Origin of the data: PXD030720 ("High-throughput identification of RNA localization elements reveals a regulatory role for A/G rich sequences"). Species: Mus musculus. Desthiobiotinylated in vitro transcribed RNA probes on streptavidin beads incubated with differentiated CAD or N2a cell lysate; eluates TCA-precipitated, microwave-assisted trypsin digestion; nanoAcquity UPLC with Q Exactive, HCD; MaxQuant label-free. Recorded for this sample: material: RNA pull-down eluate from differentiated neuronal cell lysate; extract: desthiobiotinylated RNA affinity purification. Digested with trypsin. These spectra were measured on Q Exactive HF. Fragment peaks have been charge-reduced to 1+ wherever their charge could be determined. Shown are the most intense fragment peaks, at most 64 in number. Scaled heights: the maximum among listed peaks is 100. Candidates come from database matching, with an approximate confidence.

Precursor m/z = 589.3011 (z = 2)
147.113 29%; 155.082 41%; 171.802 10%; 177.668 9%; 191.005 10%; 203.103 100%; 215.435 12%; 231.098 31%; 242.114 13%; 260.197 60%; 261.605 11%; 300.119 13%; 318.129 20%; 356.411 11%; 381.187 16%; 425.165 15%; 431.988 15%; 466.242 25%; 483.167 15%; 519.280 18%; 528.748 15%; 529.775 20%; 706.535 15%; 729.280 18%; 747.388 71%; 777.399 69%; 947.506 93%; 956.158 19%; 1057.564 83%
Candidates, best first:
* TESILDKEDK - very high
Chemical formula: C49H84N12O21 | Calculated monoisotopic mass: 1176.5874 Da | Matched intensity: 45% | Backbone bonds with an ion: 5 of 9 | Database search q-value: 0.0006 | Protein: Ataxin-2-like protein (Atxn2l, Q7TQH0) | Residues: 603-612 | Observed mass: 1176.588 Da | Residues whose order the peaks leave open: T1-E2, L5-D6, K7-D9
Explained peaks: [(147.113, "y1+"), (519.280, "y4+"), (747.388, "y6+"), (947.506, "y8+"), (231.098, "b2+"), (318.129, "b3+"), (529.775, "y9-H2O++"), (300.119, "b3-H2O+"), (203.103, "a2+")]